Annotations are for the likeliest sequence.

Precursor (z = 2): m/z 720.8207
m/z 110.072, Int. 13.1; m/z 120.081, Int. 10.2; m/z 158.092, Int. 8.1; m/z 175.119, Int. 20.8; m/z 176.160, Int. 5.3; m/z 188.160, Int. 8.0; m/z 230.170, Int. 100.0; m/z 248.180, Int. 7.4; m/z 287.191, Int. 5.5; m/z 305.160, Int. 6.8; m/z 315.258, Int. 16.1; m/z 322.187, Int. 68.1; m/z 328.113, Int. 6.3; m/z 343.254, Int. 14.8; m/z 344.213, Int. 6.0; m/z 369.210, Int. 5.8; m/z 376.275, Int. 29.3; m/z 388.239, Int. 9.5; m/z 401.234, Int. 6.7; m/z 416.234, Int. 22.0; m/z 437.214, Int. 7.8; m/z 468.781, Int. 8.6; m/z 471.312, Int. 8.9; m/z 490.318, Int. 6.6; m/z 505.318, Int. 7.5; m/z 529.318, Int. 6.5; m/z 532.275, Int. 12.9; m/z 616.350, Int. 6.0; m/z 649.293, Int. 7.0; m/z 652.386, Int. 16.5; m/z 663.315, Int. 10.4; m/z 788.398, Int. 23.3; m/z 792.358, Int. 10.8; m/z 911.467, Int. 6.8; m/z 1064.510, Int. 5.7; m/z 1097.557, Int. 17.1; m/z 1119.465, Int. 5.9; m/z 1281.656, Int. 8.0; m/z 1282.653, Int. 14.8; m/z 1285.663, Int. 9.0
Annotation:
  175.119 y1
  322.187 y2
  437.214 y3
  649.293 y5
  344.213 b1
  401.234 b2
  532.275 b3
  663.315 b4
  792.358 b5
  1119.465 b8
  158.092 y1-NH3
  305.160 y2-NH3
  328.113 internal-PDD
  120.081 immonium F
  230.170 tag ion
Top candidate: [+229.1629]-NGMMEPDDFR
Reliability: firm
Other candidates: none in contention
Molecular formula: C57[13C]4H94N15[15N]O20S2 | Calculated monoisotopic mass: 1439.6376 Da | Share of listed intensity explained: 50% | Protein's organism: Equus caballus

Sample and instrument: Organism(s): Equus caballus. Conditions of this sample: strain: Thoroughbred; material: gluteus medius muscle; mixed groups: 5 RER-susceptible and 5 control horses in one TMT11 multiplex. Digested with trypsin. Acquired on Q Exactive HF.